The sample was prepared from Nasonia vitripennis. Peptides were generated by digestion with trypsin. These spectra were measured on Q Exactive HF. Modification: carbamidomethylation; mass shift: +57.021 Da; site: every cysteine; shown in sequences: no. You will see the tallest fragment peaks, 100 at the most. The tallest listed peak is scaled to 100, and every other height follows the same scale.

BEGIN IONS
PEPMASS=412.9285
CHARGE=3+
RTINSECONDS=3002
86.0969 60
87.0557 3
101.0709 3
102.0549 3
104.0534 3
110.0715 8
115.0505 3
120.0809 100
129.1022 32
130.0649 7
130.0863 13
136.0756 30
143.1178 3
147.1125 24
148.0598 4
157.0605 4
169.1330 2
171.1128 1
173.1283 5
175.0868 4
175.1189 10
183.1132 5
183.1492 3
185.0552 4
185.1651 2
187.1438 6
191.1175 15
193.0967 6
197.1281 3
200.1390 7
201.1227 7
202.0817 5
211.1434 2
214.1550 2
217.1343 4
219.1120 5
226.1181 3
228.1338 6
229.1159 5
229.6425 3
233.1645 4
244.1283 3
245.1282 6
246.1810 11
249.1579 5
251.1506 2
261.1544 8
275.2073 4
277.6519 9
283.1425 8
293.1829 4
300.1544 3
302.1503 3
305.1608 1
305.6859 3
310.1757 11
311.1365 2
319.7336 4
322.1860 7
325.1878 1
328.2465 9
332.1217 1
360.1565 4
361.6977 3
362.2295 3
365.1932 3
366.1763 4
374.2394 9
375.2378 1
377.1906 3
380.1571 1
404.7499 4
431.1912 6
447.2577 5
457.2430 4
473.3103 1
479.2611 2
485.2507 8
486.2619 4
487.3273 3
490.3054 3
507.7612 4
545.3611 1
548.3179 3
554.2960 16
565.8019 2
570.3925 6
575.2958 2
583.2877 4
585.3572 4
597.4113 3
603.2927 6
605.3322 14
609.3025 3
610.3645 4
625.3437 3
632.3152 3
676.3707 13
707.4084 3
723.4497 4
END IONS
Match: KKLSLLPFYK (0.99)
Theoretical neutral mass: 1235.7642 Da
Cleavages seen: 6 of 9
From protein: G domain-containing protein (107980959, A0A7M7J2Y3)
Organism: Nasonia vitripennis
Stretches of unproven order: L3-L5
Identified fragments:
  147.1125 y(1)
  310.1757 y(2)
  457.2430 y(3)
  554.2960 y(4)
  277.6519 y(4)++
  129.1022 b(2)++
  570.3925 b(5)
  130.0863 y(1)-NH3
  173.1283 int LS-CO
  183.1132 int LS-H2O
  183.1492 int LP-CO
  201.1227 int LS
  211.1434 int LP
  217.1343 int PF-CO
  245.1282 int PF
  283.1425 int FY-CO
  311.1365 int FY
  86.0969 imm. L/I
  120.0809 imm. F
  136.0756 imm. Y